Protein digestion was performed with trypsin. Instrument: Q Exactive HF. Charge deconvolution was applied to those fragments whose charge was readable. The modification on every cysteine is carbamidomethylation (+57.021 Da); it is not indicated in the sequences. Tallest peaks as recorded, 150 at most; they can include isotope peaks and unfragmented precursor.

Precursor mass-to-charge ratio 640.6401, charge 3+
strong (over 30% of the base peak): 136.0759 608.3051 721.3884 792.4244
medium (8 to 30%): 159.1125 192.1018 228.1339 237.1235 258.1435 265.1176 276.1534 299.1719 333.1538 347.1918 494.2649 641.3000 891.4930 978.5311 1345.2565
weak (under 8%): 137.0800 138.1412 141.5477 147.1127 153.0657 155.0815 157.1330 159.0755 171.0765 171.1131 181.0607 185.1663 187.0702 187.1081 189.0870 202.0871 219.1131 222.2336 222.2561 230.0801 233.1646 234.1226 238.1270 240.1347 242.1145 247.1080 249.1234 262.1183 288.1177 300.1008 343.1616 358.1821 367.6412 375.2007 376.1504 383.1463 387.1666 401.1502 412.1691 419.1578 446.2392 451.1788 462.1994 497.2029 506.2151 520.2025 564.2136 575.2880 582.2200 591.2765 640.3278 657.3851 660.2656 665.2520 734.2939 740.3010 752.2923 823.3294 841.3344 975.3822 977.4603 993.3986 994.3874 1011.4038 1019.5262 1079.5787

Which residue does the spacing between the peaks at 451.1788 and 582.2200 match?
For a gap of 131.0412, the match is methionine (M), with residue mass 131.0405.

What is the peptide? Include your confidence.
YTEGMTSATSVAINFAEK (99%)

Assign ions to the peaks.
136.0759 [imm(Y)]; 137.0800 [imm(Y) M+1]; 147.1127 [y1]; 159.0755 [int(SA)]; 159.1125 [int(SV-CO)]; 171.0765 [int(TS-H2O)]; 171.1131 [int(VA)]; 187.0702 [int(EG)]; 187.1081 [int(SV)]; 189.0870 [int(TS)]; 219.1131 [int(FA)]; 228.1339 [int(IN)]; 234.1226 [int(NF-CO)]; 237.1235 [a2]; 238.1270 [a2 M+1]; 247.1080 [b2-H2O]; 258.1435 [y2-H2O]; 262.1183 [int(NF)]; 265.1176 [b2]; 276.1534 [y2]; 288.1177 [int(TEG)]; 299.1719 [int(AIN)]; 333.1538 [int(NFA)]; 347.1918 [y3]; 375.2007 [int(INF)]; 376.1504 [b3-H2O]; 419.1578 [int(TEGM)]; 446.2392 [int(AINF)]; 451.1788 [b4]; 462.1994 [int(NFAE)]; 494.2649 [y4]; 564.2136 [b5-H2O]; 582.2200 [b5]; 591.2765 [y5-NH3]; 608.3051 [y5]; 665.2520 [b6-H2O]; 721.3884 [y6]; 752.2923 [b7-H2O]; 792.4244 [y7]; 823.3294 [b8-H2O]; 841.3344 [b8]; 891.4930 [y8]; 978.5311 [y9]; 1011.4038 [b10-H2O]; 1079.5787 [y10]

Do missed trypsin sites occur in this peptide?
It has none.

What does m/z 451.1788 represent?
m/z 451.1788 is due to b4, that is, the first 4 residues (YTEG), charge 1+.

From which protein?
Phosphoenolpyruvate carboxykinase (ATP) (VDGE_07446, A0A444RQC2), residues 252 to 269 (other genes whose proteins hold it: 1).

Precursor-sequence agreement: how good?
That is an error of +0.1 ppm, since the calculated m/z is 640.6400.